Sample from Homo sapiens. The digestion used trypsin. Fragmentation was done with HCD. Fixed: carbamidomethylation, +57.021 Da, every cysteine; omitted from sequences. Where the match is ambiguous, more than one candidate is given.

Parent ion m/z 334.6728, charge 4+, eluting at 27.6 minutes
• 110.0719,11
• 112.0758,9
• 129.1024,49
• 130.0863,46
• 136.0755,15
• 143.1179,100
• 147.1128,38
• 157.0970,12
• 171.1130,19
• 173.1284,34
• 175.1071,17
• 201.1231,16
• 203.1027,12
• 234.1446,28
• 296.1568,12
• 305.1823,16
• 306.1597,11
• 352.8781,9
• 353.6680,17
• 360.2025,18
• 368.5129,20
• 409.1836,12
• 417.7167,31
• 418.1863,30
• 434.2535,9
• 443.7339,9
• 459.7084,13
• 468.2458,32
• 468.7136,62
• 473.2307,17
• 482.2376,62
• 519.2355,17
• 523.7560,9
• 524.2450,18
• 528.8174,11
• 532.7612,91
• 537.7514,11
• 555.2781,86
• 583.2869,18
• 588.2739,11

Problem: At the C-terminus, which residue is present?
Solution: Lysine, symbol K.

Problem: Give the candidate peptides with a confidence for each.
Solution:
* AVTTEDREMRK [99%]

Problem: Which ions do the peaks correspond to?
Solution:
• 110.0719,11 [?]
• 112.0758,9 [?]
• 129.1024,49 [y1-H2O]
• 130.0863,46 [y1-NH3]
• 136.0755,15 [?]
• 143.1179,100 [a2]
• 147.1128,38 [y1]
• 157.0970,12 [?]
• 171.1130,19 [b2]
• 173.1284,34 [internal VT-CO]
• 175.1071,17 [internal TT-CO]
• 201.1231,16 [internal VT]
• 203.1027,12 [internal TT]
• 234.1446,28 [?]
• 296.1568,12 [?]
• 305.1823,16 [?]
• 306.1597,11 [?]
• 352.8781,9 [?]
• 353.6680,17 [?]
• 360.2025,18 [y5^2]
• 368.5129,20 [?]
• 409.1836,12 [?]
• 417.7167,31 [y6^2]
• 418.1863,30 [?]
• 434.2535,9 [y3]
• 443.7339,9 [?]
• 459.7084,13 [?]
• 468.2458,32 [?]
• 468.7136,62 [?]
• 473.2307,17 [y7-H2O^2]
• 482.2376,62 [y7^2]
• 519.2355,17 [?]
• 523.7560,9 [y8-H2O^2]
• 524.2450,18 [y8-NH3^2]
• 528.8174,11 [?]
• 532.7612,91 [y8^2]
• 537.7514,11 [?]
• 555.2781,86 [?]
• 583.2869,18 [y9^2]
• 588.2739,11 [?]

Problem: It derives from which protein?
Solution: Signal peptide peptidase-like 2A (SPPL2A, Q8TCT8), residues 200 to 210.